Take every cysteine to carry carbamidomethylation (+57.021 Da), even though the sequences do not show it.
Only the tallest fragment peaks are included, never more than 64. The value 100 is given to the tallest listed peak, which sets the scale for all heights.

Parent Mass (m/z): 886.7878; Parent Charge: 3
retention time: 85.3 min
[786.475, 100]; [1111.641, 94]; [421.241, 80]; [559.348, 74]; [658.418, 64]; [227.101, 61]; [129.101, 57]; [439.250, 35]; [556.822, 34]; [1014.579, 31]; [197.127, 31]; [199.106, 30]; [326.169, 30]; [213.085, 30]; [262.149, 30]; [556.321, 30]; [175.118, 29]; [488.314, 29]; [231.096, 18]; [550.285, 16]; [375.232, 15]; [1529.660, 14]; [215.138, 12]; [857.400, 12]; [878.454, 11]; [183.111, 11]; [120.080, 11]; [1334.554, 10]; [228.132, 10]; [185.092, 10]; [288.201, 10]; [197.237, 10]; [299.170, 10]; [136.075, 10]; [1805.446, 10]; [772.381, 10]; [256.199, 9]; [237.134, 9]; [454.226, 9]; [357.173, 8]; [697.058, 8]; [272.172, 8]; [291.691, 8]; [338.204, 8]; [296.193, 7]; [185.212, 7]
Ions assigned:
175.118: y1
262.149: y2
375.232: y3
488.314: y4
559.348: y5
658.418: y6
786.475: y7
1014.579: y9
1111.641: y10
556.321: y10++
338.204: b3
439.250: b4
772.381: b7
421.241: b4-H2O
550.285: b5-H2O
197.127: a2
185.092: int(SP)
199.106: int(PE-CO)
213.085: int(TE-H2O)
215.138: int(IT)
227.101: int(PE)
228.132: int(VQ)
231.096: int(TE)
299.170: int(QVA)
326.169: int(PEV)
357.173: int(EVQ)
454.226: int(PEVQ)
120.080: imm. F
556.822: y10++ M+1
Best candidate: (pyro)-QIITEFGTKEGDTGSPEVQVALLSR [0.99]
Mass error: -5.0 ppm | Bond coverage: 12 of 24 | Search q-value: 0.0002 | Observed mass: 2657.342 Da | Order taken from the database: Q1-I3, E5-G7, T8-S15, E17-V18

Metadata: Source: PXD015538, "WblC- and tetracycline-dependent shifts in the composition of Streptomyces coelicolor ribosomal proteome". Organism of origin: Streptomyces coelicolor A3(2). Sample details: strain: A3(2); material: 70S ribosome fraction; genotype: wild type; treatment: untreated. Proteins were proteolysed with trypsin. Run on Q Exactive, fragmented with HCD.